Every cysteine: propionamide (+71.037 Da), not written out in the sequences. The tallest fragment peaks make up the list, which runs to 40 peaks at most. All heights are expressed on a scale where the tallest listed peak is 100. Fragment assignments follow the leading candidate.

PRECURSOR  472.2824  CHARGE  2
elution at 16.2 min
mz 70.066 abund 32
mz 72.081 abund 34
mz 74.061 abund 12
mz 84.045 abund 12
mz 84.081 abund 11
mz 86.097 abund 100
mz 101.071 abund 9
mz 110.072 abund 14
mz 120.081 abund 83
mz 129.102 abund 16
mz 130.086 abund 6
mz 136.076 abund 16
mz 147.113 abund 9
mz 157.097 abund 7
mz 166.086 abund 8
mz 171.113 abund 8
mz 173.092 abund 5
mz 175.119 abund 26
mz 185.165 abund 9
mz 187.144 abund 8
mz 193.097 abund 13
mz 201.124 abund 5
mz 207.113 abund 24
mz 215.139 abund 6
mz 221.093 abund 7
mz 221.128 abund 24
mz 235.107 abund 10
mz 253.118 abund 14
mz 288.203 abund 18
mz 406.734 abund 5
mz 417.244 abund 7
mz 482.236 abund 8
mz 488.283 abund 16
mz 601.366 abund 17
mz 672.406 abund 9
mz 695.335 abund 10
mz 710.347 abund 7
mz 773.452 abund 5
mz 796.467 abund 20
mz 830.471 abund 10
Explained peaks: {"86.097": "imm(L/I)", "175.119": "y1+", "288.203": "y2+", "601.366": "y5+", "488.283": "y4+", "74.061": "imm(T)", "84.045": "imm(E-H2O)", "830.471": "y8+", "672.406": "y6+", "171.113": "b2+", "417.244": "y3+", "773.452": "y7+", "406.734": "y8-H2O++"}
Candidate peptides:
1) LGTALAELR | 99%
Modified residues: none; Formula: C41H74N12O13; Monoisotopic mass: 942.5498 Da; Precursor error: +0.4 ppm; Explained intensity: 37%; Backbone bonds with an ion: 8 of 8; Taxon: Homo sapiens; Observed mass: 942.550 Da; Order taken from the database: none

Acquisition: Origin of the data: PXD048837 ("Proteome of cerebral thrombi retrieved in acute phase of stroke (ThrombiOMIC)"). The specimen is from Homo sapiens. The sample: material: cerebral thrombus; clinical group: acute ischemic stroke with large vessel occlusion; treatment: mechanical thrombectomy; extract: gel portion 130-40 kDa, in-gel tryptic digest. The protease here was trypsin. Acquisition details: instrument Q Exactive, fragmentation HCD.